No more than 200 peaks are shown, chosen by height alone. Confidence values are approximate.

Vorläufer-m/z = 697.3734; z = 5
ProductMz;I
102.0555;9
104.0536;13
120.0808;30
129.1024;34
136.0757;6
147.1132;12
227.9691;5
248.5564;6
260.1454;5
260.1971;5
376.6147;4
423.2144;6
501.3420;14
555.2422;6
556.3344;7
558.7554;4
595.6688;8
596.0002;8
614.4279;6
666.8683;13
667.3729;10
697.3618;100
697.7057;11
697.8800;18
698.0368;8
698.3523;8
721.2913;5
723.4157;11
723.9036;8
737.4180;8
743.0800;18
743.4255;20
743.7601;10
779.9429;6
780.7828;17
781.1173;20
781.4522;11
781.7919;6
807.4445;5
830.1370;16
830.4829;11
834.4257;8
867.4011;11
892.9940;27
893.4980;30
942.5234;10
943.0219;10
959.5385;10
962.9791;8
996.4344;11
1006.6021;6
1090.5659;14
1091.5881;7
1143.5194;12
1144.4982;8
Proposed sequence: MKYLTDDEFINTKVPEIINKMESELGALIK
Match probability: 99%
Formula: C156H256N36O49S2; Mass error: +6.2 ppm; Matched intensity: 60%; Bonds covered: 18 of 29; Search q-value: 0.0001; Neutral mass: 3481.831 Da; Residues the ladder does not order: M1-K2, L4-D7, N11-K13, P15-E16, N19-K20, S23-E24, G26-L28
Labelled peaks: 147.11 = y1; 260.20 = y2; 501.34 = y5; 614.43 = y6; 830.48 = y8; 959.54 = y9; 1090.57 = y10; 666.87 = y12²⁺; 723.42 = y13²⁺; 779.94 = y14²⁺; 892.99 = y16²⁺; 595.67 = y16³⁺; 942.52 = y17²⁺; 743.08 = y20³⁺; 780.78 = y21³⁺; 260.15 = b2; 423.21 = b3; 867.40 = b7; 996.43 = b8; 1143.52 = b9; 962.98 = b16²⁺; 129.10 = y1-H2O; 102.06 = Imm-E; 104.05 = Imm-M; 120.08 = Imm-F; 136.08 = Imm-Y; 596.00 = y16³⁺ 13C; 667.37 = y12²⁺ 13C; 781.12 = y21³⁺ 13C; 781.45 = y21³⁺ 13C2; 781.79 = y21³⁺ 13C3; 893.50 = y16²⁺ 13C; 943.02 = y17²⁺ 13C

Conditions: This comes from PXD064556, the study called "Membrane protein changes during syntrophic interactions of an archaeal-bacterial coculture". Species listed for the study: Nitratidesulfovibrio vulgaris str. Hildenborough and Methanococcus maripaludis S2. Stationary-phase cells pelleted, washed, sonicated in Tris; 100 µg protein reduced, alkylated and trypsin-digested by protein aggregation capture; peptides analysed by EASY nanoLC1000 with Orbitrap Exploris 480 MS/MS, label-free. Sample conditions: treatment: monoculture; material: whole cells; medium: CCMA medium, anaerobic, 37 °C; time: stationary phase. For digestion, trypsin was used. The instrument in this experiment was Orbitrap Exploris 480; ions were fragmented by HCD.